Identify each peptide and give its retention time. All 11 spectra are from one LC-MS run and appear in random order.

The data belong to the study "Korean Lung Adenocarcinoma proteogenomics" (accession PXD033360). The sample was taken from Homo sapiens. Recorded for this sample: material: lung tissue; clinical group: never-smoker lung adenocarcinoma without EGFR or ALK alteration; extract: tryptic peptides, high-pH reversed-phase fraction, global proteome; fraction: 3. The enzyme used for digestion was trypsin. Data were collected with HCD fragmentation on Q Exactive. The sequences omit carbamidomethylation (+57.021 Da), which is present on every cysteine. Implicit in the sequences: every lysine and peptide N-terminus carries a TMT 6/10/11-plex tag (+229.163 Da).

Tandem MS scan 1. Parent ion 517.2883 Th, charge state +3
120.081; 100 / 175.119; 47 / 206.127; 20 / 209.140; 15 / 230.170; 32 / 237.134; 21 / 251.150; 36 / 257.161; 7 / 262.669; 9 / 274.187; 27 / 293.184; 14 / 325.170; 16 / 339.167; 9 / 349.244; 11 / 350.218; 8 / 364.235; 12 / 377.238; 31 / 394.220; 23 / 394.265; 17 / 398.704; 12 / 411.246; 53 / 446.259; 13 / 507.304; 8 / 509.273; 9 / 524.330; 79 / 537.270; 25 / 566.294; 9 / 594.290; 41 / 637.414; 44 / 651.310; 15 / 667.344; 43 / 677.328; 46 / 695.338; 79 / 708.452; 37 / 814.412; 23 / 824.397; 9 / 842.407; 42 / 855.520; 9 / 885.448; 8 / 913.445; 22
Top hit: FCGTFAILHVR
How sure: very high
Other candidates: n/a
Assignments:
120.081; 100 = F immonium / 175.119; 47 = y1 / 206.127; 20 = y3^2 / 209.140; 15 = int(HV-CO) / 230.170; 32 = intact tag / 237.134; 21 = int(HV) / 251.150; 36 = int(LH) / 257.161; 7 = y2-NH3 / 262.669; 9 = y4^2 / 274.187; 27 = y2 / 293.184; 14 = none / 325.170; 16 = none / 339.167; 9 = none / 349.244; 11 = a1 / 350.218; 8 = int(LHV) / 364.235; 12 = int(ILH) / 377.238; 31 = b1 / 394.220; 23 = y3-NH3 / 394.265; 17 = none / 398.704; 12 = none / 411.246; 53 = y3 / 446.259; 13 = none / 507.304; 8 = none / 509.273; 9 = a2 / 524.330; 79 = y4 / 537.270; 25 = b2 / 566.294; 9 = a3 / 594.290; 41 = b3 / 637.414; 44 = y5 / 651.310; 15 = none / 667.344; 43 = a4 / 677.328; 46 = b4-H2O / 695.338; 79 = b4 / 708.452; 37 = y6 / 814.412; 23 = a5 / 824.397; 9 = b5-H2O / 842.407; 42 = b5 / 855.520; 9 = y7 / 885.448; 8 = a6 / 913.445; 22 = b6
Retention time: 147.8 min

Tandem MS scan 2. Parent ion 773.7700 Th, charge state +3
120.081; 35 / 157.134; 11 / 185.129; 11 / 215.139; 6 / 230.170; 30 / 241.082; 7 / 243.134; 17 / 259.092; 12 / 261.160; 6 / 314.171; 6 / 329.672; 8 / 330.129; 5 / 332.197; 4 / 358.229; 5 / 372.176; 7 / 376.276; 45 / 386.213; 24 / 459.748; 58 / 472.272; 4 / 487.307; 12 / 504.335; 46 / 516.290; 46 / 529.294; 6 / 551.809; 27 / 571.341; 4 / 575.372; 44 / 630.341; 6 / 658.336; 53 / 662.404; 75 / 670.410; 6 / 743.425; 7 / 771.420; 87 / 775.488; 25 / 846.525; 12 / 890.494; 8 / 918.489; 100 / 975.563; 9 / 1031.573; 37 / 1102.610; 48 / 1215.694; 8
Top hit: QGNEIFLALEEAISAQK
How sure: very high
Other candidates: n/a
Assignments:
120.081; 35 = F immonium / 157.134; 11 = int(LA-CO) / 185.129; 11 = int(LA) / 215.139; 6 = int(EI-CO) / 230.170; 30 = intact tag / 241.082; 7 = int(EE-H2O) / 243.134; 17 = int(EI) / 259.092; 12 = int(EE) / 261.160; 6 = int(IF) / 314.171; 6 = int(ALE) / 329.672; 8 = none / 330.129; 5 = int(EEA) / 332.197; 4 = int(FLA) / 358.229; 5 = b1 / 372.176; 7 = int(LEE) / 376.276; 45 = y1 / 386.213; 24 = none / 459.748; 58 = none / 472.272; 4 = none / 487.307; 12 = y2-NH3 / 504.335; 46 = y2 / 516.290; 46 = none / 529.294; 6 = b3 / 551.809; 27 = none / 571.341; 4 = none / 575.372; 44 = y3 / 630.341; 6 = a4 / 658.336; 53 = b4 / 662.404; 75 = y4 / 670.410; 6 = none / 743.425; 7 = a5 / 771.420; 87 = b5 / 775.488; 25 = y5 / 846.525; 12 = y6 / 890.494; 8 = a6 / 918.489; 100 = b6 / 975.563; 9 = y7 / 1031.573; 37 = b7 / 1102.610; 48 = b8 / 1215.694; 8 = b9
Retention time: 178.9 min

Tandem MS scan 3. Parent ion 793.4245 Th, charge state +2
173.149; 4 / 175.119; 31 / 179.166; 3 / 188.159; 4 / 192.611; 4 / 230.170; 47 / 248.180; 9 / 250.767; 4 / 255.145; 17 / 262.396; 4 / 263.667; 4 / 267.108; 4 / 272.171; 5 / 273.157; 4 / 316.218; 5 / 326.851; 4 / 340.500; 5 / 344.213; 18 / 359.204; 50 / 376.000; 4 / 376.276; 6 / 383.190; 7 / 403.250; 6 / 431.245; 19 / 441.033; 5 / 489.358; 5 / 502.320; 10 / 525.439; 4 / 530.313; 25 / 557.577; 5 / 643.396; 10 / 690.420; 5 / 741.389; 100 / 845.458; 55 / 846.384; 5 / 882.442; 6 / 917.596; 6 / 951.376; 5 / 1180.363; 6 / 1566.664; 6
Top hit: NSVLSDPGLDSPR
How sure: very high
Other candidates: n/a
Assignments:
173.149; 4 = none / 175.119; 31 = y1 / 179.166; 3 = none / 188.159; 4 = none / 192.611; 4 = none / 230.170; 47 = intact tag / 248.180; 9 = none / 250.767; 4 = none / 255.145; 17 = y2-NH3 / 262.396; 4 = none / 263.667; 4 = none / 267.108; 4 = none / 272.171; 5 = y2 / 273.157; 4 = none / 316.218; 5 = a1 / 326.851; 4 = none / 340.500; 5 = none / 344.213; 18 = b1 / 359.204; 50 = y3 / 376.000; 4 = none / 376.276; 6 = none / 383.190; 7 = int(DPGL) / 403.250; 6 = a2 / 431.245; 19 = b2 / 441.033; 5 = none / 489.358; 5 = none / 502.320; 10 = a3 / 525.439; 4 = none / 530.313; 25 = b3 / 557.577; 5 = none / 643.396; 10 = b4 / 690.420; 5 = none / 741.389; 100 = y7 / 845.458; 55 = b6 / 846.384; 5 = none / 882.442; 6 = none / 917.596; 6 = none / 951.376; 5 = none / 1180.363; 6 = none / 1566.664; 6 = none
Retention time: 118.8 min

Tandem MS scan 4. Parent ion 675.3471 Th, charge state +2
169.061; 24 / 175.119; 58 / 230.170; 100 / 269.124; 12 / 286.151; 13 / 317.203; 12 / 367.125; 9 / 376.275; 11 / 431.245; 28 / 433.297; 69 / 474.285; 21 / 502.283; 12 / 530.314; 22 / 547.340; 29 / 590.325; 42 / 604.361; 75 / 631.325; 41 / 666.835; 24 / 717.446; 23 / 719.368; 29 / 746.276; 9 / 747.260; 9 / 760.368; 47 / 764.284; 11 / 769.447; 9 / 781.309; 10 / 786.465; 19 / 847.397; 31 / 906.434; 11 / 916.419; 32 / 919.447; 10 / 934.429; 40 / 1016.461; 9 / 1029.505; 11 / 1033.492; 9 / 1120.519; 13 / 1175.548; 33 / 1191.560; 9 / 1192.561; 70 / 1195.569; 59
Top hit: SNAEESSLQR
How sure: very high
Other candidates: n/a
Assignments:
169.061; 24 = none / 175.119; 58 = y1 / 230.170; 100 = intact tag / 269.124; 12 = none / 286.151; 13 = y2-NH3 / 317.203; 12 = b1 / 367.125; 9 = none / 376.275; 11 = none / 431.245; 28 = b2 / 433.297; 69 = none / 474.285; 21 = a3 / 502.283; 12 = b3 / 530.314; 22 = none / 547.340; 29 = none / 590.325; 42 = y5 / 604.361; 75 = none / 631.325; 41 = b4 / 666.835; 24 = precursor-NH3^2 / 717.446; 23 = none / 719.368; 29 = y6 / 746.276; 9 = none / 747.260; 9 = none / 760.368; 47 = b5 / 764.284; 11 = none / 769.447; 9 = none / 781.309; 10 = none / 786.465; 19 = none / 847.397; 31 = b6 / 906.434; 11 = a7 / 916.419; 32 = b7-H2O / 919.447; 10 = y8 / 934.429; 40 = b7 / 1016.461; 9 = y9-NH3 / 1029.505; 11 = b8-H2O / 1033.492; 9 = y9 / 1120.519; 13 = none / 1175.548; 33 = none / 1191.560; 9 = none / 1192.561; 70 = none / 1195.569; 59 = none
Retention time: 71.9 min

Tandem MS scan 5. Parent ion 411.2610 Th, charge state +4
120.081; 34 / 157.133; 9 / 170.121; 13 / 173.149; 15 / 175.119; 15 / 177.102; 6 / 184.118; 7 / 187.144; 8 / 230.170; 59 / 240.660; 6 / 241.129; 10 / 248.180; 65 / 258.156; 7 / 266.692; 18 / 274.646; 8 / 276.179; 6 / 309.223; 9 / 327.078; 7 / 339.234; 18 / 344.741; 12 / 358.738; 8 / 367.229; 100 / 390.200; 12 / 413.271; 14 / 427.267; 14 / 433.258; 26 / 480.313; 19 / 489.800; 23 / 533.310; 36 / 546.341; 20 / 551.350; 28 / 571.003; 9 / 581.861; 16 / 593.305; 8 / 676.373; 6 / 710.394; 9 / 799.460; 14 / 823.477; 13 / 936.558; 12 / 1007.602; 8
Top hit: HIALLGFEKR
How sure: very high
Other candidates: n/a
Assignments:
120.081; 34 = F immonium / 157.133; 9 = none / 170.121; 13 = none / 173.149; 15 = none / 175.119; 15 = y1 / 177.102; 6 = none / 184.118; 7 = b1^2 / 187.144; 8 = none / 230.170; 59 = intact tag / 240.660; 6 = b2^2 / 241.129; 10 = none / 248.180; 65 = none / 258.156; 7 = none / 266.692; 18 = y2^2 / 274.646; 8 = none / 276.179; 6 = b3^2 / 309.223; 9 = none / 327.078; 7 = none / 339.234; 18 = a1 / 344.741; 12 = none / 358.738; 8 = none / 367.229; 100 = b1 / 390.200; 12 = none / 413.271; 14 = none / 427.267; 14 = none / 433.258; 26 = y5^2 / 480.313; 19 = b2 / 489.800; 23 = y6^2 / 533.310; 36 = none / 546.341; 20 = y7^2 / 551.350; 28 = b3 / 571.003; 9 = none / 581.861; 16 = y8^2 / 593.305; 8 = none / 676.373; 6 = none / 710.394; 9 = none / 799.460; 14 = none / 823.477; 13 = none / 936.558; 12 = none / 1007.602; 8 = none
Retention time: 122.9 min

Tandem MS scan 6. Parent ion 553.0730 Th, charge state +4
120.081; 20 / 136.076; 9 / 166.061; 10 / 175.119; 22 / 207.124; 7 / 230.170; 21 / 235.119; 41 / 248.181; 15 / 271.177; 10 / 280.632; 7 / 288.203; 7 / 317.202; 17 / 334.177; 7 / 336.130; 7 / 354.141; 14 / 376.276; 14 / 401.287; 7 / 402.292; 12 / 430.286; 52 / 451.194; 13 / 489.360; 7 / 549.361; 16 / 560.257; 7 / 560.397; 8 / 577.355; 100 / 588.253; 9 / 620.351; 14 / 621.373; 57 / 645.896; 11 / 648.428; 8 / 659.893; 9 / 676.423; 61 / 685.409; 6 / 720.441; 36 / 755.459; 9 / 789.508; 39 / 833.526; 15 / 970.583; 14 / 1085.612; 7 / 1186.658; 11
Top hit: SLFVLPHTDHLVGYIIR
How sure: very high
Other candidates: n/a
Assignments:
120.081; 20 = F immonium / 136.076; 9 = Y immonium / 166.061; 10 = none / 175.119; 22 = y1 / 207.124; 7 = int(PH-CO) / 230.170; 21 = intact tag / 235.119; 41 = int(PH) / 248.181; 15 = none / 271.177; 10 = y2-NH3 / 280.632; 7 = none / 288.203; 7 = y2 / 317.202; 17 = b1 / 334.177; 7 = int(GYI) / 336.130; 7 = int(HTD-H2O) / 354.141; 14 = int(HTD) / 376.276; 14 = none / 401.287; 7 = y3 / 402.292; 12 = a2 / 430.286; 52 = b2 / 451.194; 13 = int(PHTD) / 489.360; 7 = none / 549.361; 16 = a3 / 560.257; 7 = none / 560.397; 8 = none / 577.355; 100 = b3 / 588.253; 9 = int(PHTDH) / 620.351; 14 = b9^2 / 621.373; 57 = y5 / 645.896; 11 = none / 648.428; 8 = a4 / 659.893; 9 = none / 676.423; 61 = b4 / 685.409; 6 = none / 720.441; 36 = y6 / 755.459; 9 = none / 789.508; 39 = b5 / 833.526; 15 = y7 / 970.583; 14 = y8 / 1085.612; 7 = y9 / 1186.658; 11 = y10
Retention time: 157.5 min

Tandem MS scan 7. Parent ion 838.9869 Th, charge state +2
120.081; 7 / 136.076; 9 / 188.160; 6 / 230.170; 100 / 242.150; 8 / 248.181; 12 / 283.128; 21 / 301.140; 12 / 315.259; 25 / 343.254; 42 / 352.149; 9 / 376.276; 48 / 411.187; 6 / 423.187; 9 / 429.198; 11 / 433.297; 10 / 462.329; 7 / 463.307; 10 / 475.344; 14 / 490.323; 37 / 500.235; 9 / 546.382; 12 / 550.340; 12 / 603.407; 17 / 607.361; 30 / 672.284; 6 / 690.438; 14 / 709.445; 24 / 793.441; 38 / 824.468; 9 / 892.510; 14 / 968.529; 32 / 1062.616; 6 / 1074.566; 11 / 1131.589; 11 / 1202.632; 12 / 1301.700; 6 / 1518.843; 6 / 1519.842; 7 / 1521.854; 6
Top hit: LFLSYDYAVK
How sure: very high
Other candidates: n/a
Assignments:
120.081; 7 = F immonium / 136.076; 9 = Y immonium / 188.160; 6 = none / 230.170; 100 = intact tag / 242.150; 8 = none / 248.181; 12 = none / 283.128; 21 = none / 301.140; 12 = none / 315.259; 25 = a1 / 343.254; 42 = b1 / 352.149; 9 = none / 376.276; 48 = y1 / 411.187; 6 = none / 423.187; 9 = none / 429.198; 11 = none / 433.297; 10 = none / 462.329; 7 = a2 / 463.307; 10 = none / 475.344; 14 = y2 / 490.323; 37 = b2 / 500.235; 9 = none / 546.382; 12 = y3 / 550.340; 12 = none / 603.407; 17 = b3 / 607.361; 30 = none / 672.284; 6 = none / 690.438; 14 = b4 / 709.445; 24 = y4 / 793.441; 38 = none / 824.468; 9 = y5 / 892.510; 14 = none / 968.529; 32 = b6 / 1062.616; 6 = none / 1074.566; 11 = y7 / 1131.589; 11 = b7 / 1202.632; 12 = b8 / 1301.700; 6 = b9 / 1518.843; 6 = none / 1519.842; 7 = none / 1521.854; 6 = none
Retention time: 163.8 min

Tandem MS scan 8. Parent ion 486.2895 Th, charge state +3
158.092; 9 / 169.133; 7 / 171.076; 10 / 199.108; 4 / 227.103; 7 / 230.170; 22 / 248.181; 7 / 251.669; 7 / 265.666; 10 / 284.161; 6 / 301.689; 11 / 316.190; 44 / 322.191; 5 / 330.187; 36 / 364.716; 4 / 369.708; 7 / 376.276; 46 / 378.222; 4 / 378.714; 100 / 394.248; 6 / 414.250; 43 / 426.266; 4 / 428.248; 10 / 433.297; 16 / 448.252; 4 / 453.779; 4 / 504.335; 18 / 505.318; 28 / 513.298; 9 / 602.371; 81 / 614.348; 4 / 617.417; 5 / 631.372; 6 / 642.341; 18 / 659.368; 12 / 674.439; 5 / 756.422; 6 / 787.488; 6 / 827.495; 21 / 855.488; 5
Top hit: RGSEPVPEK
How sure: very high
Other candidates: n/a
Assignments:
158.092; 9 = none / 169.133; 7 = none / 171.076; 10 = none / 199.108; 4 = int(EP-CO) / 227.103; 7 = int(EP) / 230.170; 22 = intact tag / 248.181; 7 = none / 251.669; 7 = none / 265.666; 10 = b3^2 / 284.161; 6 = none / 301.689; 11 = y3^2 / 316.190; 44 = none / 322.191; 5 = none / 330.187; 36 = b4^2 / 364.716; 4 = none / 369.708; 7 = b5-H2O^2 / 376.276; 46 = y1 / 378.222; 4 = none / 378.714; 100 = b5^2 / 394.248; 6 = none / 414.250; 43 = none / 426.266; 4 = b2-NH3 / 428.248; 10 = b6^2 / 433.297; 16 = none / 448.252; 4 = none / 453.779; 4 = none / 504.335; 18 = none / 505.318; 28 = y2 / 513.298; 9 = b3-NH3 / 602.371; 81 = y3 / 614.348; 4 = none / 617.417; 5 = none / 631.372; 6 = a4 / 642.341; 18 = b4-NH3 / 659.368; 12 = b4 / 674.439; 5 = none / 756.422; 6 = b5 / 787.488; 6 = none / 827.495; 21 = a6 / 855.488; 5 = b6
Retention time: 76.1 min

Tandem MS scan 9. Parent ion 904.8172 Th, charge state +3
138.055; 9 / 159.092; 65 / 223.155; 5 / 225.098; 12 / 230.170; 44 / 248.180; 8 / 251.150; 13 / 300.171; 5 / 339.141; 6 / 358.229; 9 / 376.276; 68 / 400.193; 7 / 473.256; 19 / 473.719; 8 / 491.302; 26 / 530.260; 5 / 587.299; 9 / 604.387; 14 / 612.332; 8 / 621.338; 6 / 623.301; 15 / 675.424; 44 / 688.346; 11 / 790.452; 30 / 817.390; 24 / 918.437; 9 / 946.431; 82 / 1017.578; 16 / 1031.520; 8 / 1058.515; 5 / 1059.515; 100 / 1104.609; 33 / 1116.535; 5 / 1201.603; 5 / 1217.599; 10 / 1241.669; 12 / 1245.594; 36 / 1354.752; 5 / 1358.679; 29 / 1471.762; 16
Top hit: QDNTEELWLLHSNIDAIDK
How sure: very high
Other candidates: n/a
Assignments:
138.055; 9 = none / 159.092; 65 = W immonium / 223.155; 5 = int(LH-CO) / 225.098; 12 = int(HS) / 230.170; 44 = intact tag / 248.180; 8 = none / 251.150; 13 = int(LH) / 300.171; 5 = int(LW) / 339.141; 6 = int(HSN) / 358.229; 9 = b1 / 376.276; 68 = y1 / 400.193; 7 = none / 473.256; 19 = b2 / 473.719; 8 = none / 491.302; 26 = y2 / 530.260; 5 = none / 587.299; 9 = b3 / 604.387; 14 = y3 / 612.332; 8 = y9-H2O^2 / 621.338; 6 = y9^2 / 623.301; 15 = none / 675.424; 44 = y4 / 688.346; 11 = b4 / 790.452; 30 = y5 / 817.390; 24 = b5 / 918.437; 9 = a6 / 946.431; 82 = b6 / 1017.578; 16 = y7 / 1031.520; 8 = a7 / 1058.515; 5 = none / 1059.515; 100 = b7 / 1104.609; 33 = y8 / 1116.535; 5 = none / 1201.603; 5 = none / 1217.599; 10 = a8 / 1241.669; 12 = y9 / 1245.594; 36 = b8 / 1354.752; 5 = y10 / 1358.679; 29 = b9 / 1471.762; 16 = b10
Retention time: 158.9 min

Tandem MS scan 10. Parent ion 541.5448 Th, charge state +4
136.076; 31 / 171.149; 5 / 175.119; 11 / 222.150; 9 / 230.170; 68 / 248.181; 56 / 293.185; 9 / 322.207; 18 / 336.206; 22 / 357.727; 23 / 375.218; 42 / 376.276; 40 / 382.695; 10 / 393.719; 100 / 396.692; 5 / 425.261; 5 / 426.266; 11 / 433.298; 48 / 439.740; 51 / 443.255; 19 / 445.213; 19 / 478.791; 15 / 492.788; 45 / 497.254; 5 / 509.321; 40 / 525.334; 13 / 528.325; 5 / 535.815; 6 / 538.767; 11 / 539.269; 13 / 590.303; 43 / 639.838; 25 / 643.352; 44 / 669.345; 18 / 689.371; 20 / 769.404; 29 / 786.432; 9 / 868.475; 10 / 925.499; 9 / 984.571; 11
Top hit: GRVEDVVVSDECRGK
How sure: very high
Other candidates: n/a
Assignments:
136.076; 31 = none / 171.149; 5 = none / 175.119; 11 = none / 222.150; 9 = b2^2 / 230.170; 68 = intact tag / 248.181; 56 = none / 293.185; 9 = none / 322.207; 18 = none / 336.206; 22 = b4^2 / 357.727; 23 = none / 375.218; 42 = y4^2 / 376.276; 40 = y1 / 382.695; 10 = none / 393.719; 100 = b5^2 / 396.692; 5 = none / 425.261; 5 = none / 426.266; 11 = b2-NH3 / 433.298; 48 = y2 / 439.740; 51 = y5^2 / 443.255; 19 = b6^2 / 445.213; 19 = none / 478.791; 15 = none / 492.788; 45 = b7^2 / 497.254; 5 = y6^2 / 509.321; 40 = none / 525.334; 13 = b3-NH3 / 528.325; 5 = none / 535.815; 6 = none / 538.767; 11 = none / 539.269; 13 = none / 590.303; 43 = y8^2 / 639.838; 25 = y9^2 / 643.352; 44 = b10^2 / 669.345; 18 = none / 689.371; 20 = y10^2 / 769.404; 29 = b5-NH3 / 786.432; 9 = b5 / 868.475; 10 = b6-NH3 / 925.499; 9 = none / 984.571; 11 = b7
Retention time: 93.3 min

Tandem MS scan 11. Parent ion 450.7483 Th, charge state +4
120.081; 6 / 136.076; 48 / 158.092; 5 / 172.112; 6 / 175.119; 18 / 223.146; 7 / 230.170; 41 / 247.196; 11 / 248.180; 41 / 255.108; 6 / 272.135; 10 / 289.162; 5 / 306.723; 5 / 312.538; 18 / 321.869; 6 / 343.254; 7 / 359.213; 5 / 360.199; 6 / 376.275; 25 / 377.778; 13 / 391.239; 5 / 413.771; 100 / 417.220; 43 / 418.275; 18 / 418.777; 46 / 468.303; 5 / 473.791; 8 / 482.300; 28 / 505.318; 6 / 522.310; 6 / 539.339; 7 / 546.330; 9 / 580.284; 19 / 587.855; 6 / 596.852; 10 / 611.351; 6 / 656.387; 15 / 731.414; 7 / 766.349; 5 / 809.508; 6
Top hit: IIRVDHAGEYGANR
How sure: very high
Other candidates: n/a
Assignments:
120.081; 6 = none / 136.076; 48 = Y immonium / 158.092; 5 = y1-NH3 / 172.112; 6 = none / 175.119; 18 = y1 / 223.146; 7 = none / 230.170; 41 = intact tag / 247.196; 11 = none / 248.180; 41 = none / 255.108; 6 = none / 272.135; 10 = y2-NH3 / 289.162; 5 = y2 / 306.723; 5 = b3^2 / 312.538; 18 = none / 321.869; 6 = b6^3 / 343.254; 7 = b1 / 359.213; 5 = none / 360.199; 6 = y3 / 376.275; 25 = none / 377.778; 13 = none / 391.239; 5 = none / 413.771; 100 = b5^2 / 417.220; 43 = y4 / 418.275; 18 = none / 418.777; 46 = none / 468.303; 5 = none / 473.791; 8 = b6-NH3^2 / 482.300; 28 = b6^2 / 505.318; 6 = none / 522.310; 6 = none / 539.339; 7 = none / 546.330; 9 = b8^2 / 580.284; 19 = y5 / 587.855; 6 = none / 596.852; 10 = none / 611.351; 6 = none / 656.387; 15 = none / 731.414; 7 = none / 766.349; 5 = y7 / 809.508; 6 = b5-NH3
Retention time: 91.7 min